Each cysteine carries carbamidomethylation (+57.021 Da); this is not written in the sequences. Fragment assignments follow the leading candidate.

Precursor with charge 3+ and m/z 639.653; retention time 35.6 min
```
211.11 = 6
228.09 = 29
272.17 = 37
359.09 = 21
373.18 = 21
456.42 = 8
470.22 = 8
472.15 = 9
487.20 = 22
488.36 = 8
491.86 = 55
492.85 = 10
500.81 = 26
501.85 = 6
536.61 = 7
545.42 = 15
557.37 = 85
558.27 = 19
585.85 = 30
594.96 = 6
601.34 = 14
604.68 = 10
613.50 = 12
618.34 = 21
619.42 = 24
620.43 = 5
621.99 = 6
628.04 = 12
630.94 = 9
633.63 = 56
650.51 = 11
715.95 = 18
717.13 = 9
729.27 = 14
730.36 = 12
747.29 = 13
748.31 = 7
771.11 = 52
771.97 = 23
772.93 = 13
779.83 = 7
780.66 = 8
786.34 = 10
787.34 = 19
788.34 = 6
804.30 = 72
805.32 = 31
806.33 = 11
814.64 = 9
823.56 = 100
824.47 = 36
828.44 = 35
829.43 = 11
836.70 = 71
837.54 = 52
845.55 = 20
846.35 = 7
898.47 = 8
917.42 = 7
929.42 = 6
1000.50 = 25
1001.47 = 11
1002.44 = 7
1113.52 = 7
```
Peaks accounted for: 272.17 is y2, 373.18 is y3, 487.20 is y4, 618.34 is y5, 747.29 is y6, 804.30 is y7, 917.42 is y8, 545.42 is y10^2+, 594.96 is y11^2+, 779.83 is y14^2+, 845.55 is y15^2+, 228.09 is b2, 359.09 is b3, 729.27 is b6, 828.44 is b7, 929.42 is b8, 1000.50 is b9, 500.81 is b9^2+, 1113.52 is b10, 557.37 is b10^2+, 585.85 is b11^2+, 650.51 is b12^2+, 715.95 is b13^2+, 823.56 is b15^2+, 470.22 is y4-NH3, 786.34 is y7-H2O, 787.34 is y7-NH3, 211.11 is b2-NH3, 491.86 is b9-H2O^2+, 633.63 is precursor-H2O^3+, 488.36 is y4 13C, 748.31 is y6 13C, 788.34 is y7-NH3 13C, 805.32 is y7 13C, 829.43 is b7 13C, 1001.47 is b9 13C
Possible sequences:
- VQMPCLVTALGEMNTPR | very strong
Intensity explained: 65% | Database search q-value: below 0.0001 | Precursor neutral mass: 1915.937 Da | Residues whose order the peaks leave open: V1-Q2, P4-L6, P16-R17

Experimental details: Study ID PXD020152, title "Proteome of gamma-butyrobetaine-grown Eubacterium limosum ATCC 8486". The biological material was derived from Eubacterium limosum. The sample: strain: ATCC 8486; genome: CP019962.1; material: cells; treatment: gamma-butyrobetaine as growth substrate; dose: 50 mM; medium: defined anaerobic low salt medium. Digested with trypsin. Instrument used: Orbitrap Fusion. Expect fragment mass errors of up to 0.5 m/z.